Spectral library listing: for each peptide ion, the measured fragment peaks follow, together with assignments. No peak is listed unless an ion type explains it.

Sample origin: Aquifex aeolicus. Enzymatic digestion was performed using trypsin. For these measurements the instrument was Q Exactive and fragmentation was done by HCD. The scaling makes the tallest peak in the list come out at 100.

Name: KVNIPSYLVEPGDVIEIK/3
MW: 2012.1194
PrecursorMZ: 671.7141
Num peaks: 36
185.165 4 internal LV-CO
201.123 10 internal VE-CO
213.160 5 internal LV
229.118 7 internal VE
260.197 12 y2
270.108 9 internal PGD
342.204 4 internal LVE
348.155 6 internal PSY
369.176 14 internal PGDV
371.229 12 y3-H2O
392.721 4 b7-H2O++
427.302 6 a4
435.750 46 y8++
455.298 18 b4
458.271 4 b8++
461.239 11 internal IPSY
482.262 8 internal PGDVI
502.323 11 y4
560.309 6 internal PSYLV
601.393 11 y5
611.302 21 internal PGDVIE
621.371 9 b6-H2O
639.381 11 b6
689.351 7 internal PSYLVE
716.419 5 y6
773.439 18 y7
802.445 63 b7
870.492 100 y8
887.530 5 a8
898.510 3 b8-NH3
915.529 60 b8
981.527 11 y9-H2O
999.535 22 y9
1014.598 16 b9
1098.601 12 y10
1143.638 10 b10
Conf.: very strong

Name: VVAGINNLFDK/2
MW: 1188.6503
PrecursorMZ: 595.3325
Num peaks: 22
171.149 98 a2
199.144 50 b2
228.134 5 internal IN
229.094 4 internal NN
242.150 3 internal AGI
262.140 6 y2
270.180 4 b3
327.202 4 b4
341.220 3 internal VAGI
342.177 6 internal INN
409.208 11 y3
496.264 3 y9++
522.291 7 y4
636.337 8 y5
733.352 4 y6-NH3
750.378 27 y6
863.462 8 y7
920.482 32 y8
973.506 2 y9-H2O
974.493 6 y9-NH3
991.519 100 y9
1090.589 7 y10
Conf.: very strong